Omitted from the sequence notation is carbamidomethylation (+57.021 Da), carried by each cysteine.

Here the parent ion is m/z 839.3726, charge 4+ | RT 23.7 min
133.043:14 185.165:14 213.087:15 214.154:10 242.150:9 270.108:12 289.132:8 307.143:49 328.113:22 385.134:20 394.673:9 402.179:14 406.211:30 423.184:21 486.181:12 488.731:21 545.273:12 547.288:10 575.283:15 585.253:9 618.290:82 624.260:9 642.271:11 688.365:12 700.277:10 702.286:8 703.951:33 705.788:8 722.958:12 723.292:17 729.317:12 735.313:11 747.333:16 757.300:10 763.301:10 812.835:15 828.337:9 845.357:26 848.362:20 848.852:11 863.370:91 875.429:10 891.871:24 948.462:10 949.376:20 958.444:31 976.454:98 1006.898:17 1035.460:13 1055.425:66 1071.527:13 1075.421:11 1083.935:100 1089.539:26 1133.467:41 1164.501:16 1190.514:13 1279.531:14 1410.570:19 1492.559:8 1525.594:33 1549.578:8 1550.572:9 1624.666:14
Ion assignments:
y2 307.143
y3 406.211
y5 618.290
y6 747.333
y7 875.429
y8 1035.460
y9 1164.501
y10 1279.531
y11 1410.570
y11++ 705.788
y12 1525.594
y12++ 763.301
y13 1624.666
y13++ 812.835
y15++ 891.871
y16++ 949.376
y17++ 1006.898
y18++ 1055.425
y18+++ 703.951
y19++ 1083.935
y19+++ 722.958
y20++ 1133.467
b2 242.150
b3 402.179
b8 863.370
b9 976.454
b10 1089.539
y2-H2O 289.132
y6-H2O 729.317
y19-NH3++ 1075.421
b6-NH3 702.286
b8-H2O 845.357
b9-H2O 958.444
b10-H2O 1071.527
a2 214.154
a9 948.462
int PD 213.087
int GPD 270.108
int PDD 328.113
int GPDD 385.134
int PDDSA 486.181
int PYGSGI 575.283
int PDDSAV 585.253
imm C(cam) 133.043
y19+++ 13C 723.292
Call: QICPYGSGIIVGPDDSAVDMDECKEPDVCK (99%)
Molecular formula: C139H220N36O52S4
Backbone bonds with an ion: 21 of 29
Organism: Homo sapiens
Measured neutral mass: 3353.461 Da
Order taken from the database: Q1-I2, P4-G8, S16-A17, P26-D27, C29-K30

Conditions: In terms of species, the sample is from Homo sapiens. Recorded for this sample: strain: HEK293T; material: recombinant protein purified from conditioned medium; genotype: POGLUT2 and POGLUT3 double knockout; protein: FBN1 C-terminal fragment. Protease for the digest: trypsin. Data were collected with HCD fragmentation on Q Exactive.